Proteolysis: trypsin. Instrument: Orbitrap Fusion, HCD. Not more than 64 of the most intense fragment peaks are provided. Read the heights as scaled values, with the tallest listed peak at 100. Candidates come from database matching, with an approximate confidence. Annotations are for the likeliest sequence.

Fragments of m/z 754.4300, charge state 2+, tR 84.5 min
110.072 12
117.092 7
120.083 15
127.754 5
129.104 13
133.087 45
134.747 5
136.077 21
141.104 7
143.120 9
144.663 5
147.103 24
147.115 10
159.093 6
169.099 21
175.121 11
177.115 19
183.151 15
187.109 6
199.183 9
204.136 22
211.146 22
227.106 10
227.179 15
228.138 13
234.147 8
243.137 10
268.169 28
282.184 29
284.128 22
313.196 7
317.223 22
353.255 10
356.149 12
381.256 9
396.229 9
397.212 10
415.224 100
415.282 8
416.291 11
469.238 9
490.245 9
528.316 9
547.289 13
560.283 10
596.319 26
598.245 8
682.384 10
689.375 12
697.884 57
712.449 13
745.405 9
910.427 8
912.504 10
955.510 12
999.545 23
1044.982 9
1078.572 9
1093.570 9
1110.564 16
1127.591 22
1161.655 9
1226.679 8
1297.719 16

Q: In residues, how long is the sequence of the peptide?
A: Residue count: 14.

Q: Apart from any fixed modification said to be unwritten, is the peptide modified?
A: None to report.

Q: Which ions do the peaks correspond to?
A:
697.88	y13 2+
282.18	b3
268.17	int PAV
596.32	b11 2+
999.55	y9
1127.59	y10
317.22	y3
204.14	y2
211.15	b2
1297.72	y12
1110.56	y10-NH3
183.15	a2
129.10	y1-H2O
110.07	immonium H
955.51	b9
689.38	y13-NH3 2+
416.29	y4
147.12	y1
682.38	y6
912.50	y8
396.23	int PAVQ
745.41	precursor-H2O 2+
381.26	b4
1226.68	y11
187.11	y2-NH3

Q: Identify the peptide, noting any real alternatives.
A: IPAVQSMVEHVLGK - 0.99

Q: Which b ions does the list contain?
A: b2, b3, b4, b9 and b11.

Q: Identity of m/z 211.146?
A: The ion at m/z 211.146 is b2, corresponding to the first 2 residues (IP), charge 1+.

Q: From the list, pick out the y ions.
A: y1, y2, y3, y4, y6, y8, y9, y10, y11, y12 and y13.